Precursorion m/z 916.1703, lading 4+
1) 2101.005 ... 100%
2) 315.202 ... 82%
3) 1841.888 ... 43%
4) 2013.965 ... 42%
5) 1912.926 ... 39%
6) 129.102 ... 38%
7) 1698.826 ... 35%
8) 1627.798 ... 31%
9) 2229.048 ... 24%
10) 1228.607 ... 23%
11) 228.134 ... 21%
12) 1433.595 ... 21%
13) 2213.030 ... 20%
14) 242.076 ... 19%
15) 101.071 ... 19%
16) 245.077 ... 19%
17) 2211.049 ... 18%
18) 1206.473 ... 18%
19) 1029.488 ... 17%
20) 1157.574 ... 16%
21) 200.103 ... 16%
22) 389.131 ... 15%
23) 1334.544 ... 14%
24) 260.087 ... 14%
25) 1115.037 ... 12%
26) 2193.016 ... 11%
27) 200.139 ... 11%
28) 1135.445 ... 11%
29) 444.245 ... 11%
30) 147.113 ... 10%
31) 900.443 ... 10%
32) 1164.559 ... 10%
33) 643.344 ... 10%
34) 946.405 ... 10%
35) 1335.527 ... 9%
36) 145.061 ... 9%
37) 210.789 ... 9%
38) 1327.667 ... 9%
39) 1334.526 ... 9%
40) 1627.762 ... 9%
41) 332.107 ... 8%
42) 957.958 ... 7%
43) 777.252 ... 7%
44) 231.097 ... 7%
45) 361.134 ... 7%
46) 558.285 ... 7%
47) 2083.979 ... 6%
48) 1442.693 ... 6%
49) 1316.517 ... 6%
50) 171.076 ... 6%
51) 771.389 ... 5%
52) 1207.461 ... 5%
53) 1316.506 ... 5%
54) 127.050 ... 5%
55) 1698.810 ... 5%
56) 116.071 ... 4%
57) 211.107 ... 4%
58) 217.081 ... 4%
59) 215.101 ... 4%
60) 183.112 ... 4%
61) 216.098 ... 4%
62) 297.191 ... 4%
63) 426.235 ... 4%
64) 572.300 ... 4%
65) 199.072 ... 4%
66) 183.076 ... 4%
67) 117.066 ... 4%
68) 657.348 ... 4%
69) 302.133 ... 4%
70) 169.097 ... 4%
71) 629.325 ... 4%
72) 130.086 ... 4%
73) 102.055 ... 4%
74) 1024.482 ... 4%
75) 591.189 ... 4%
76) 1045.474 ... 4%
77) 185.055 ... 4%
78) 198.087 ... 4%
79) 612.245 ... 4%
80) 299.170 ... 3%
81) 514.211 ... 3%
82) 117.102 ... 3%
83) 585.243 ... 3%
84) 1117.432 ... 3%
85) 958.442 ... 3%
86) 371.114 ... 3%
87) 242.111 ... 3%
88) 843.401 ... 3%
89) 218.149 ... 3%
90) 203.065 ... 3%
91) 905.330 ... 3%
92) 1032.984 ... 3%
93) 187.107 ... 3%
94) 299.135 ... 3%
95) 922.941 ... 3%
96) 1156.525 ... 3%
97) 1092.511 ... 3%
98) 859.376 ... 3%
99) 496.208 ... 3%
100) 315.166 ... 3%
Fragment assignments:
m/z 101.071: Imm-Q
m/z 102.055: Imm-E
m/z 117.066: a2
m/z 127.050: b2-H2O
m/z 129.102: y1-H2O
m/z 130.086: y1-NH3
m/z 145.061: b2
m/z 147.113: y1
m/z 169.097: internal-PA
m/z 185.055: internal-SD-H2O
m/z 187.107: internal-AE(+14.02)-CO
m/z 198.087: internal-QS-H2O
m/z 199.072: internal-ES-H2O
m/z 200.103: internal-AQ
m/z 200.139: y2-H2O
m/z 203.065: internal-SD
m/z 215.101: internal-AE(+14.02)
m/z 216.098: internal-QS
m/z 217.081: internal-ES
m/z 218.149: y2
m/z 228.134: internal-QV
m/z 231.097: internal-TE
m/z 242.076: b3-H2O
m/z 245.077: internal-DE
m/z 260.087: b3
m/z 297.191: y3-H2O
m/z 299.170: internal-AQV
m/z 302.133: internal-TEA
m/z 315.166: internal-DAK
m/z 315.202: y3
m/z 332.107: internal-SDE
m/z 361.134: a4
m/z 371.114: b4-H2O
m/z 389.131: b4
m/z 426.235: y4-H2O
m/z 444.245: y4
m/z 572.300: y5
m/z 591.189: b6
m/z 643.344: y6
m/z 771.389: y7
m/z 777.252: b8
m/z 900.443: y8
m/z 1024.482: y29+++
m/z 1029.488: y9
m/z 1115.037: y21++
m/z 1117.432: b11-H2O
m/z 1135.445: b11
m/z 1157.574: y10
m/z 1164.559: y22++
m/z 1206.473: b12
m/z 1228.607: y11
m/z 1316.517: b13-H2O
m/z 1327.667: y12
m/z 1334.526: b13
m/z 1335.527: b13 iso1
m/z 1433.595: b14
m/z 1442.693: y13
m/z 1627.798: y15
m/z 1698.826: y16
m/z 1841.888: y17
m/z 1912.926: y18
m/z 2013.965: y19
m/z 2083.979: y20-NH3
m/z 2101.005: y20
m/z 2211.049: y21-H2O
m/z 2229.048: y21
Top hit: GSDESDDAKTEAQVQSTAE(+14.02)AGQDVAKEEQAQEPAK
Probability correct: 85%
Modifications: methylation on E19; Calculated mass: 3660.6511 Da; Share of listed intensity explained: 84%; Bond coverage: 28 of 34; Taxon: Bacillus subtilis; Order taken from the database: G1-S2, S5-D6, D7-A8, K9-E11, G21-Q22

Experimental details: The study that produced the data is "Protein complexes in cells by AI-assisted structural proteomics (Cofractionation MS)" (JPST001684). The material is from Bacillus subtilis subsp. subtilis str. 168. Conditions of this sample: strain: 168. The sample was digested using trypsin. What were the spectra measured on? Q Exactive.